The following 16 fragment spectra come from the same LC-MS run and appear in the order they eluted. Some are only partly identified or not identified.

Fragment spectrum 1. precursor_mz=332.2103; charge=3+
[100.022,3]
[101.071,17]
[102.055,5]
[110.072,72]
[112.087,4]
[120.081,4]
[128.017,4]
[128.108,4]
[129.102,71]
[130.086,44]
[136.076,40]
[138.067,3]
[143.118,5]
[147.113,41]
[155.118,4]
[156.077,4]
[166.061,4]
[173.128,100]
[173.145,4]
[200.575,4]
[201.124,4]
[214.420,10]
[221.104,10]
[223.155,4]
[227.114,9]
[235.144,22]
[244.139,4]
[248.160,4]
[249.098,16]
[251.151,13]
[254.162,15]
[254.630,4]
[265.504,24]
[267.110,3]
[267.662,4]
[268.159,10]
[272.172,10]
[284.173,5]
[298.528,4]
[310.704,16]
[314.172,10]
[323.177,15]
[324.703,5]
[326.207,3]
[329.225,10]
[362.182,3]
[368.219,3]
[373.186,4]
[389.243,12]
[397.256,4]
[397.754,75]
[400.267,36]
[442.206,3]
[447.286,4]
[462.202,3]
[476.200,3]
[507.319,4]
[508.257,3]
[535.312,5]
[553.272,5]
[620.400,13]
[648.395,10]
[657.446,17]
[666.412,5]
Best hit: TVHLRGALK [medium]
Peak annotations: 147.113 = y1; 657.446 = y6; 329.225 = y6^2; 397.754 = y7^2; 265.504 = y7^3; 447.286 = y8^2; 298.528 = y8^3; 201.124 = b2; 368.219 = b7^2; 129.102 = y1-H2O; 130.086 = y1-NH3; 389.243 = y7-NH3^2; 173.128 = a2; 326.207 = prec-H2O^3; 223.155 = int HL-CO; 251.151 = int HL; 110.072 = imm(H); 112.087 = imm(R-NH3)

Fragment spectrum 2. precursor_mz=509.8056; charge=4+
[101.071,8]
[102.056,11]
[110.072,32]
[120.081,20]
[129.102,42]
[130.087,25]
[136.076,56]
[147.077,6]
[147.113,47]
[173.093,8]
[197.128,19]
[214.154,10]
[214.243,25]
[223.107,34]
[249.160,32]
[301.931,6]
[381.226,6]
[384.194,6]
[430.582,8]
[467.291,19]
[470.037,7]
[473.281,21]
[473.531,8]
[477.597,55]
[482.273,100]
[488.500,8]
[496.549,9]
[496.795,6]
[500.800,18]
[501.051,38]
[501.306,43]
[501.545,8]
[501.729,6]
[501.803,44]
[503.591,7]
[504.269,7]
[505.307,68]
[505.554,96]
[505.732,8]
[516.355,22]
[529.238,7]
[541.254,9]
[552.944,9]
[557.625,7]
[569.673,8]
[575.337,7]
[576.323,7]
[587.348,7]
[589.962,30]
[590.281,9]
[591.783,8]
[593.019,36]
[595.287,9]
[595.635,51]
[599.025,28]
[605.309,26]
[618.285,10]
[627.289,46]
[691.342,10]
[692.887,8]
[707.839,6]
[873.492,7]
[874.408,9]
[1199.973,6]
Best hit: no peptide assigned

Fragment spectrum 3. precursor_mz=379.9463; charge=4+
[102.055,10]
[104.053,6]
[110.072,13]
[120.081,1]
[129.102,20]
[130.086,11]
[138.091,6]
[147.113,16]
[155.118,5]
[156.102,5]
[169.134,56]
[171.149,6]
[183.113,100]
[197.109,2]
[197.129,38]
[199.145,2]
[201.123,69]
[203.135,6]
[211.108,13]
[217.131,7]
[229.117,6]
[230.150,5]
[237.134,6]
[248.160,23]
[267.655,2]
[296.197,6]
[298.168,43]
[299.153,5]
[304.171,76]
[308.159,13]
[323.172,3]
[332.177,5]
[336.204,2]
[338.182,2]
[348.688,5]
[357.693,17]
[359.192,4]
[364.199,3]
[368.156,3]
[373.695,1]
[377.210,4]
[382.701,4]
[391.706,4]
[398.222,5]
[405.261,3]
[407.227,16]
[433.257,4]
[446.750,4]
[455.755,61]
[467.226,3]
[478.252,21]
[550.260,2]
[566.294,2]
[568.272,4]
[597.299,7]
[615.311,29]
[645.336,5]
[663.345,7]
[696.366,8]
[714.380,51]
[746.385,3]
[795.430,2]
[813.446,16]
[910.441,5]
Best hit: unidentified

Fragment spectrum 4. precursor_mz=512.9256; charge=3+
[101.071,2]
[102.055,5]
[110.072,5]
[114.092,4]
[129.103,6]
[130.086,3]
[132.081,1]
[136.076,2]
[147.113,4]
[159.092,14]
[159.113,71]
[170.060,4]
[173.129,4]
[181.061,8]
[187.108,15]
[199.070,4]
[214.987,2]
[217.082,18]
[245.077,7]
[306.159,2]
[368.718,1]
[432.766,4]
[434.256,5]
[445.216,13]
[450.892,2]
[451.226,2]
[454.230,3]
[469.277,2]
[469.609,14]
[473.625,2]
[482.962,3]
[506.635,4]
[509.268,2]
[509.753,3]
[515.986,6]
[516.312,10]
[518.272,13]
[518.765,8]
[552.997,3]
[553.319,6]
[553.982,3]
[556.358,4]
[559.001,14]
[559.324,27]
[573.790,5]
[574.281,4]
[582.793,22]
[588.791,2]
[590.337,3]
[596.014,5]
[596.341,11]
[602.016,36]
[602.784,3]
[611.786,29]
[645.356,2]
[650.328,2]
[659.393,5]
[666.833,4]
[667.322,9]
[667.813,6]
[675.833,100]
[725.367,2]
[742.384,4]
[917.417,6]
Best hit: SVWEQRTSEMRK [high]
PTMs: none; Chemical formula: C64H105N21O21S; Mass error: +2.3 ppm; From protein: Voltage-dependent P/Q-type calcium channel subunit alpha-1A (Cacna1a, P97445)
Peak annotations: 147.113 = y1; 434.256 = y3; 650.328 = y5; 518.272 = y8^2; 582.793 = y9^2; 675.833 = y10^2; 450.892 = y10^3; 725.367 = y11^2; 187.108 = b2; 129.103 = y1-H2O; 130.086 = y1-NH3; 509.268 = y8-H2O^2; 509.753 = y8-NH3^2; 573.790 = y9-H2O^2; 574.281 = y9-NH3^2; 666.833 = y10-H2O^2; 667.322 = y10-NH3^2; 159.113 = a2; 199.070 = int SE-H2O; 217.082 = int SE; 101.071 = imm(Q); 102.055 = imm(E); 159.092 = imm(W); 451.226 = y10^3 iso1

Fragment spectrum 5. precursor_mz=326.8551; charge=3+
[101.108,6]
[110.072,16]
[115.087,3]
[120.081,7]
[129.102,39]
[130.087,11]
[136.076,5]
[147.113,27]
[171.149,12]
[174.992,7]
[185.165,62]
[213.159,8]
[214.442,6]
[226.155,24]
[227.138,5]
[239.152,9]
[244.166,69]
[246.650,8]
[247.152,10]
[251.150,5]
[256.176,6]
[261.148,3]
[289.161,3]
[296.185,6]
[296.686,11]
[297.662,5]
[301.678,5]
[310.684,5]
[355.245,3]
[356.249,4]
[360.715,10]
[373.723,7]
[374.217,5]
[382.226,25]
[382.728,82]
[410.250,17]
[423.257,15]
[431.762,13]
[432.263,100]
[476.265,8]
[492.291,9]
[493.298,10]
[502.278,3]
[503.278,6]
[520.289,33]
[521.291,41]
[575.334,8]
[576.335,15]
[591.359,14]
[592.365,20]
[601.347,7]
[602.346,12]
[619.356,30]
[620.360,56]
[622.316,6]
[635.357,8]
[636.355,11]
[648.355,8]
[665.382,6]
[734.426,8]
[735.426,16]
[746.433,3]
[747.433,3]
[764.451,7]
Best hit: LHSFHIPK [low]
Peak annotations: 147.113 = y1; 244.166 = y2; 289.161 = y7^3; 251.150 = b2; 622.316 = b5; 129.102 = y1-H2O; 130.087 = y1-NH3; 226.155 = y2-H2O; 227.138 = y2-NH3; 101.108 = imm(K); 110.072 = imm(H); 120.081 = imm(F)

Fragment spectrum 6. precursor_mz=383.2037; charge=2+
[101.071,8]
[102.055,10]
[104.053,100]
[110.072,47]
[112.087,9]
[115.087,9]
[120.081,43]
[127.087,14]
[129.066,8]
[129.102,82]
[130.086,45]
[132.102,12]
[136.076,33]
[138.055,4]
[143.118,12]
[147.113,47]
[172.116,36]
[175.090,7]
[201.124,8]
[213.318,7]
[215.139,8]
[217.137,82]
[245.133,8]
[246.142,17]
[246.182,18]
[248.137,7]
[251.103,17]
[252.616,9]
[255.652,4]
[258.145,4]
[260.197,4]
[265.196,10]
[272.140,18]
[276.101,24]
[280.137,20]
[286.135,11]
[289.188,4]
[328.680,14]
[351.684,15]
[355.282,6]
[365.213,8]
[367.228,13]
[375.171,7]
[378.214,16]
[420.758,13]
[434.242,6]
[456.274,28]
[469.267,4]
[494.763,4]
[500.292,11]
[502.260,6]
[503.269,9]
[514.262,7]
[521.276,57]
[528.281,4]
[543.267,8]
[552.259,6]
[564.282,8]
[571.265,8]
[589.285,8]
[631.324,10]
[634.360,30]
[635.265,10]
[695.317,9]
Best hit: MLSGMVK [fairly high]
PTMs: none; Chemical formula: C32H60N8O9S2; Mass error: +0.5 ppm; From protein: Lysine--tRNA ligase (Kars1, Q99MN1)
Peak annotations: 147.113 = y1; 246.182 = y2; 434.242 = y4; 521.276 = y5; 634.360 = y6; 245.133 = b2; 129.102 = y1-H2O; 130.086 = y1-NH3; 503.269 = y5-H2O; 217.137 = a2; 258.145 = int LSG; 276.101 = int SGM; 375.171 = int SGMV; 104.053 = imm(M)

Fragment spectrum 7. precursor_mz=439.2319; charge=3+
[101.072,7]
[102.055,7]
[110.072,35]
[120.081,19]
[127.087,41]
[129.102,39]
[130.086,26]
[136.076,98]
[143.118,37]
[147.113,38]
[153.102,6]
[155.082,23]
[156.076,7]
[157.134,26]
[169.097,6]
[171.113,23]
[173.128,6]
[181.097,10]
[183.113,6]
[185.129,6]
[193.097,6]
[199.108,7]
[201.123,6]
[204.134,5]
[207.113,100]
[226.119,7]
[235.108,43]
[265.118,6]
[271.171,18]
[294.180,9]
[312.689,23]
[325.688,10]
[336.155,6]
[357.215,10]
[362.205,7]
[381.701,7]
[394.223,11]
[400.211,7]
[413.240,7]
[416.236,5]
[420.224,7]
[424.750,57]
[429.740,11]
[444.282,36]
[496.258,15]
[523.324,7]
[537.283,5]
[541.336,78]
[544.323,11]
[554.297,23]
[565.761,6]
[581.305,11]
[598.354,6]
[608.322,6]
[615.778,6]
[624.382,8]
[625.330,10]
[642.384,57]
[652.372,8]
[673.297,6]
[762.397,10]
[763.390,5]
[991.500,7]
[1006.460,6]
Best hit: unknown

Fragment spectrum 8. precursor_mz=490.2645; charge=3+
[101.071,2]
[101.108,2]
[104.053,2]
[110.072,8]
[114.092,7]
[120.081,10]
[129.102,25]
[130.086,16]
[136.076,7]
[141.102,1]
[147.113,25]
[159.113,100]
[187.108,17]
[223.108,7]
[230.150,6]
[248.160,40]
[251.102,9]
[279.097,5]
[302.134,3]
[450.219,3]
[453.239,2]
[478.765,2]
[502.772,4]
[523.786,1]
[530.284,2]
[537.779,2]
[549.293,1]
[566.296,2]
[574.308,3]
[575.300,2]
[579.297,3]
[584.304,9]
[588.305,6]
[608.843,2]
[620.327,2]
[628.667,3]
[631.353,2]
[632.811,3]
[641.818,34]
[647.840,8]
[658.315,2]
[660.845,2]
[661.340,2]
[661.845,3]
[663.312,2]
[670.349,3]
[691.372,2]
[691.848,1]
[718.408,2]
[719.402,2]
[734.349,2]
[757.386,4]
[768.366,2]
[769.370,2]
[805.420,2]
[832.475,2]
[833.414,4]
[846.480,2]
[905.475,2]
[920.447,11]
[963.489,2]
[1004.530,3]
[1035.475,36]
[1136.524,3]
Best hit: no reliable match

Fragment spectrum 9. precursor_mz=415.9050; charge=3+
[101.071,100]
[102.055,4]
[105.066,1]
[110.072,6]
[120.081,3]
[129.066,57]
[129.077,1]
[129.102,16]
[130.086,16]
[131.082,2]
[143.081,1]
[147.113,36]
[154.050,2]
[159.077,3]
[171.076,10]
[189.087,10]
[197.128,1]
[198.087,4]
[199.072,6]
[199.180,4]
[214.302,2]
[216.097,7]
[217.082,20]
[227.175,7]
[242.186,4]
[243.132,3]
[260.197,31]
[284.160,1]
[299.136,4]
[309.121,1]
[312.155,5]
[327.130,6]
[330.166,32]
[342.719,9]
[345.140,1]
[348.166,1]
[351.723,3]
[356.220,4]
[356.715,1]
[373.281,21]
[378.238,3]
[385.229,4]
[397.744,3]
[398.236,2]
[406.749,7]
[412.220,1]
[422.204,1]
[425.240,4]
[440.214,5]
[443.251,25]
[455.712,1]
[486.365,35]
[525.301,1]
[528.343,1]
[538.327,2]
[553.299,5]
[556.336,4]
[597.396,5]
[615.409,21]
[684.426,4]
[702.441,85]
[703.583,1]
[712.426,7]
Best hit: unidentified

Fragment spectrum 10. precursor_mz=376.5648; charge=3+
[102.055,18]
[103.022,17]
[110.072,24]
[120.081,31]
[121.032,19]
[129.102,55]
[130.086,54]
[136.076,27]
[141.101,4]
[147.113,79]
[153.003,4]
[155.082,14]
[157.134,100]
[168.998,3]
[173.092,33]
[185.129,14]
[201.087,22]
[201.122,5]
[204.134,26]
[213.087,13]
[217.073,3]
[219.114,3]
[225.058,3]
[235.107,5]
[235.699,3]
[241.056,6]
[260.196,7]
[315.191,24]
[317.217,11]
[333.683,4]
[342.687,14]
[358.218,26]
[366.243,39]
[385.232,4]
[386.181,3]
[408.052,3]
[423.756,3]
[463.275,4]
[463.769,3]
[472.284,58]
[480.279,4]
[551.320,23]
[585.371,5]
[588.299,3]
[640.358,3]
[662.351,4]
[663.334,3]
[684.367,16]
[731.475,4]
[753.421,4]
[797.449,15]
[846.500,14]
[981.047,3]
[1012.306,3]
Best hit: AIPDTRLTIK [fairly high]
PTMs: none; Chemical formula: C50H90N14O15; Mass error: +1.4 ppm
Peak annotations: 147.113 = y1; 260.196 = y2; 731.475 = y6; 366.243 = y6^2; 846.500 = y7; 423.756 = y7^2; 472.284 = y8^2; 315.191 = y8^3; 185.129 = b2; 129.102 = y1-H2O; 130.086 = y1-NH3; 463.275 = y8-H2O^2; 463.769 = y8-NH3^2; 157.134 = a2; 213.087 = int PD; 684.367 = int PDTRLT

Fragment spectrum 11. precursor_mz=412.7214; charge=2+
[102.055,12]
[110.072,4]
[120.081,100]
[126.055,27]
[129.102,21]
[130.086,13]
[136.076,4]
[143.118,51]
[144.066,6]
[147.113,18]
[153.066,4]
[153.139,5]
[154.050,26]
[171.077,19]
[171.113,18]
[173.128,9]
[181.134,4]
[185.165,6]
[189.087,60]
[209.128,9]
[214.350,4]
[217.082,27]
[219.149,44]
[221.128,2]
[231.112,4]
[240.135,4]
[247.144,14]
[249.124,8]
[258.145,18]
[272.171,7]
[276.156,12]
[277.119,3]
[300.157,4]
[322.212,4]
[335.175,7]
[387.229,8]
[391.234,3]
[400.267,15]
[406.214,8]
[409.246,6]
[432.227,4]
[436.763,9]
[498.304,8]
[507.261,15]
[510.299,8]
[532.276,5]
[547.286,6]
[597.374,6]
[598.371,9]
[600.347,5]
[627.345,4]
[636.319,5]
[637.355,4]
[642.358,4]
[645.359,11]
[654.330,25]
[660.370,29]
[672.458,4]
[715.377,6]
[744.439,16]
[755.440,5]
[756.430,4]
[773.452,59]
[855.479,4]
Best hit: GLFTAGMK [fairly high]
PTMs: none; Chemical formula: C37H61N9O10S; Mass error: +2.5 ppm; From protein: Phosphatidate cytidylyltransferase, mitochondrial (Tamm41, Q3TUH1)
Peak annotations: 147.113 = y1; 335.175 = y3; 406.214 = y4; 507.261 = y5; 654.330 = y6; 171.113 = b2; 547.286 = b6; 129.102 = y1-H2O; 130.086 = y1-NH3; 636.319 = y6-H2O; 143.118 = a2; 120.081 = imm(F)

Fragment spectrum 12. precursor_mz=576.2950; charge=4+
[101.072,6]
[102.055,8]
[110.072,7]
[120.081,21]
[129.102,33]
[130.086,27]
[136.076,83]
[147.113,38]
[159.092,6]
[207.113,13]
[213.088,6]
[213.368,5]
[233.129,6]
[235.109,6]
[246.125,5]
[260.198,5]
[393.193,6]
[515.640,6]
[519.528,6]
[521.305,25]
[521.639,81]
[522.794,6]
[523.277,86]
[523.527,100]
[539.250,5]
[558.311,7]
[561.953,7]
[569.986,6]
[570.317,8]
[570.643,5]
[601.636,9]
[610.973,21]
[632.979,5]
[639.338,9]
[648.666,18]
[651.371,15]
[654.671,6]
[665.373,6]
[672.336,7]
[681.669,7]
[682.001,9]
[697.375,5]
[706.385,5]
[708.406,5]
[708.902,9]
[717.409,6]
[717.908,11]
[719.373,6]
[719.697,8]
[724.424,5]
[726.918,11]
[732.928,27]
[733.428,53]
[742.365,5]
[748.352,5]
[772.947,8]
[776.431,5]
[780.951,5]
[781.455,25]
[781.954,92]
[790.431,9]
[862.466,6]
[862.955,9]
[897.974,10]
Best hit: YASWAANQINRAYQFAGRSK [medium]
Peak annotations: 147.113 = y1; 665.373 = y6; 862.466 = y15^2; 897.974 = y16^2; 235.109 = b2; 129.102 = y1-H2O; 130.086 = y1-NH3; 697.375 = y12-NH3^2; 207.113 = a2; 101.072 = imm(Q); 120.081 = imm(F); 136.076 = imm(Y); 159.092 = imm(W)

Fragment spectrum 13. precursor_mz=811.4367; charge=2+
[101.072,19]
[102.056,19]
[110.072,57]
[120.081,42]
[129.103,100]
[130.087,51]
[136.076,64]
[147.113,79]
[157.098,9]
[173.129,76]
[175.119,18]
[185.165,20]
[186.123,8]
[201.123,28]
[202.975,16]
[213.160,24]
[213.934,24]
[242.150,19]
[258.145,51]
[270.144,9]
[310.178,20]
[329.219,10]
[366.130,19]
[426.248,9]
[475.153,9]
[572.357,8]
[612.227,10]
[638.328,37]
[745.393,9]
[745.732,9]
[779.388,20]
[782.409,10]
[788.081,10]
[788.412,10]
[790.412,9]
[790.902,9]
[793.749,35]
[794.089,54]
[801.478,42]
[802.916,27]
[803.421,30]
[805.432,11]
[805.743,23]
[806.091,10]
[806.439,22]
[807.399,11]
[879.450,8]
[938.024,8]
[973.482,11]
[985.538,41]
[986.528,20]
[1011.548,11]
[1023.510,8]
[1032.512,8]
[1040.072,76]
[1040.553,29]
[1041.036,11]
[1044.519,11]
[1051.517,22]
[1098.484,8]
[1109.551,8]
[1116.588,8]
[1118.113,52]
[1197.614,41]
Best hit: unassigned

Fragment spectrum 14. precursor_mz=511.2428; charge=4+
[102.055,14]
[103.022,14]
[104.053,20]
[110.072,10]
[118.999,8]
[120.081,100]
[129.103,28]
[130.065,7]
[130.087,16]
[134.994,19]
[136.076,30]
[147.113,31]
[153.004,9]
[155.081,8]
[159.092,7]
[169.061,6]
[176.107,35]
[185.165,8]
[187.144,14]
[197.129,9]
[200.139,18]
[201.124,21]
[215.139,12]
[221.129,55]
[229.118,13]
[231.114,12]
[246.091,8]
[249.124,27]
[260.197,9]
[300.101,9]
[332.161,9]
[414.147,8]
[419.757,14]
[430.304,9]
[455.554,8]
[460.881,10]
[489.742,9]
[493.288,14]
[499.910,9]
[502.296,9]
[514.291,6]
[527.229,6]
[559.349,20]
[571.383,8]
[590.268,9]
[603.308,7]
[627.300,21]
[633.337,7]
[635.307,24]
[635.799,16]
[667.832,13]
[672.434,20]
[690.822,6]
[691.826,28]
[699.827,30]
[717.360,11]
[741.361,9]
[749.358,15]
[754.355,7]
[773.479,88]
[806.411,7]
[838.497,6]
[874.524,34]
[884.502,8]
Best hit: unidentified
Seems to contain ions of: FTTLEGLLK, charge 2, m/z 511.30; its peaks: 147.113 = y1; 249.124 = b2; 260.197 = y2; 430.304 = y4; 559.349 = y5; 672.434 = y6; 773.479 = y7; 874.524 = y8

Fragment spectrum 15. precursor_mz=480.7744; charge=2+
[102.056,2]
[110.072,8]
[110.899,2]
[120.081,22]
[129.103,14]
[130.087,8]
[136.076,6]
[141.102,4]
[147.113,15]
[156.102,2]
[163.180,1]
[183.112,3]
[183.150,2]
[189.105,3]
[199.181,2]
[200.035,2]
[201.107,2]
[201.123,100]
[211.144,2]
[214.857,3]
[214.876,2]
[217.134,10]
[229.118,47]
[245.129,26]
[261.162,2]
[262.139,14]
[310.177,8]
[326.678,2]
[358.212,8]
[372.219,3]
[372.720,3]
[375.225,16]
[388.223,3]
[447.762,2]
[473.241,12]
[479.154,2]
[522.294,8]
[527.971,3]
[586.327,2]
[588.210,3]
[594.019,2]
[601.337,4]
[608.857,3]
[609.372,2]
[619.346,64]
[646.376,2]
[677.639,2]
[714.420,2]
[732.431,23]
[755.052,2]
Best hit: DIIPFIDK [fairly high]
PTMs: none; Chemical formula: C46H73N9O13; Mass error: +1.5 ppm; From protein: Set1/Ash2 histone methyltransferase complex subunit ASH2 (Ash2l, Q91X20)
Peak annotations: 147.113 = y1; 262.139 = y2; 375.225 = y3; 522.294 = y4; 619.346 = y5; 310.177 = y5^2; 732.431 = y6; 229.118 = b2; 586.327 = b5; 129.103 = y1-H2O; 130.087 = y1-NH3; 601.337 = y5-H2O; 714.420 = y6-H2O; 201.123 = a2; 183.150 = int IP-CO; 211.144 = int IP; 217.134 = int PF-CO; 245.129 = int PF; 261.162 = int FI; 358.212 = int IPF; 473.241 = int PFID; 120.081 = imm(F)

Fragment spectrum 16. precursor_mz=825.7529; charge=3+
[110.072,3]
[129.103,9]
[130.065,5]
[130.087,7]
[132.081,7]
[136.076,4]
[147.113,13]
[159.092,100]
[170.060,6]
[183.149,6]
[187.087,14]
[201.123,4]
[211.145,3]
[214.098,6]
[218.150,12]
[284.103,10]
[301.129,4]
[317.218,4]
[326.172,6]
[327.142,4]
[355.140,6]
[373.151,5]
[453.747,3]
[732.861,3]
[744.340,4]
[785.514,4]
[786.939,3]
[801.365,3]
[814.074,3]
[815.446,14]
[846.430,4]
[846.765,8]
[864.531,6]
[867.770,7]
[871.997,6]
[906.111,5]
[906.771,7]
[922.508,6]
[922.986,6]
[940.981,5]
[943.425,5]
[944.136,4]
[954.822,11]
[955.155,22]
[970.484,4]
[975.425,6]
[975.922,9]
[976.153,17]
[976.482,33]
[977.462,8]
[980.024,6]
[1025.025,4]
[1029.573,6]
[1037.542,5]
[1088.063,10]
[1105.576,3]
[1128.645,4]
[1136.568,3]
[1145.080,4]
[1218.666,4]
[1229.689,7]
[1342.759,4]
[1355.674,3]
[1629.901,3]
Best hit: not identified

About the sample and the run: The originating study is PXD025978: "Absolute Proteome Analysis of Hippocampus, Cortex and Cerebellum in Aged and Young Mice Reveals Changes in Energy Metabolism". Taxon: Mus musculus. The sample: strain: C57BL/10J; extract: SDS lysate, MED FASP LysC and trypsin digest. Digestion protease: trypsin. Fragmentation by HCD; spectra measured on Q Exactive HF.